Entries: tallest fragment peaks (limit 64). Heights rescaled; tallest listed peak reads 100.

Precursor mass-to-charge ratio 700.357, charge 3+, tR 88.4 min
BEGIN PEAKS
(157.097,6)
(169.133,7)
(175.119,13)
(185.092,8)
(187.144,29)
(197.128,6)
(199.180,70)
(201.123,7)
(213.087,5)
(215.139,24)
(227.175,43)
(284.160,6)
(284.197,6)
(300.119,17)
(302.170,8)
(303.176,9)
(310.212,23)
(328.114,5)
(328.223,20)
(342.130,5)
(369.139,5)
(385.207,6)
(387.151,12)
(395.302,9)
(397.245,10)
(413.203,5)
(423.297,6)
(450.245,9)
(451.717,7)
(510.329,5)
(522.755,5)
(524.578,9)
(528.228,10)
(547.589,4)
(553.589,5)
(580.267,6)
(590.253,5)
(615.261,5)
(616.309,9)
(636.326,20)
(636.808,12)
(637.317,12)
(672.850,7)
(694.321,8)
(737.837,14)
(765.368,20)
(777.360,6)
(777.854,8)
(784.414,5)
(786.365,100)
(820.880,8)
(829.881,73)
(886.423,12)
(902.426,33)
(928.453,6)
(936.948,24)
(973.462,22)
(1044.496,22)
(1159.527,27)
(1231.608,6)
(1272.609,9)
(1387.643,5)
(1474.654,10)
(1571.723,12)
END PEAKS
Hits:
- LLTLSPSDIDAAHEWFQR 0.99
Modifications: none
From protein: DedA family protein (Pden_3867, A1B8T9)
Position in protein: 90-107
Species: Paracoccus denitrificans
Neutral mass: 2098.049 Da
Residues the ladder does not order: none
Interpreted peaks:
SP-CO internal	157.097
y1	175.119
SP internal	185.092
LT-CO internal	187.144
LT-H2O internal	197.128
a2	199.180
LS internal	201.123
LT internal	215.139
b2	227.175
TLS-H2O internal	284.160
PSD internal	300.119
TLS internal	302.170
y2	303.176
b3-H2O	310.212
b3	328.223
LSPS internal	385.207
SPSD internal	387.151
PSDI internal	413.203
b4-H2O	423.297
y3	450.245
y6++	451.717
b5-H2O	510.329
y8++	522.755
PSDID internal	528.228
y9++	580.267
y4	636.326
y10++	636.808
y11++	694.321
y12++	737.837
y5	765.368
y13-H2O++	777.360
y13-NH3++	777.854
y13++	786.365
y14-H2O++	820.880
y14++	829.881
y15++	886.423
y6	902.426
y16++	936.948
y7	973.462
y8	1044.496
y9	1159.527
y10	1272.609
y11	1387.643
y13	1571.723

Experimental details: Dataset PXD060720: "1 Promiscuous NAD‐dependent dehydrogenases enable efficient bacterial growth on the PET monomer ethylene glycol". Material from Paracoccus denitrificans SD1 was analysed. Recorded for this sample: material: cells. Digestion was done with trypsin. Data were collected with HCD fragmentation on Orbitrap Exploris 480.